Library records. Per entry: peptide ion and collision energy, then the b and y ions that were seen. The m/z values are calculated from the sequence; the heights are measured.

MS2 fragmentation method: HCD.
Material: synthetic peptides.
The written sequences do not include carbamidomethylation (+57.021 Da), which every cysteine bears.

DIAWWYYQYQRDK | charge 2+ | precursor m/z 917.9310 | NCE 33
147.113 50 y1+
229.118 579 b2+
262.140 37 y2+
300.155 631 b3+
418.241 111 y3+
486.235 260 b4+
500.746 27 y7++
546.299 118 y4+
582.278 62 y8++
672.314 67 b5+
675.317 244 y9++
709.363 270 y5+
768.357 220 y10++
803.875 184 y11++
835.377 25 b6+
837.421 295 y6+
860.418 26 y12++
1000.485 728 y7+
1163.548 999 y8+
1349.627 772 y9+
1535.707 149 y10+
1606.744 53 y11+

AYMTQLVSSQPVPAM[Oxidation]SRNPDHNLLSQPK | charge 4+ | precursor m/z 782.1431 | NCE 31
147.113 55 y1+
235.108 300 b2+
244.166 162 y2+
366.148 64 b3+
459.256 84 y4+
467.196 29 b4+
468.767 24 y8++
572.340 32 y5+
595.254 31 b5+
607.641 276 y16+++
673.014 63 y18+++
685.424 57 y6+
708.339 122 b6+
799.467 25 y7+
807.407 68 b7+
826.912 27 y14++
862.431 30 y15++
910.957 999 y16++
936.526 117 y8+
960.491 59 y17++
1009.018 782 y18++
1116.563 66 y20++
1160.079 167 y21++
1209.613 67 y22++

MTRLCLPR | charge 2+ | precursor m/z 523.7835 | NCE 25
175.119 859 y1+
233.095 171 b2+
272.172 347 y2+
385.256 130 y3+
389.197 244 b3+
407.739 187 y6++
502.281 260 b4+
545.286 374 y4+
658.370 642 y5+
662.311 224 b5+
775.395 999 b6+
872.448 344 b7+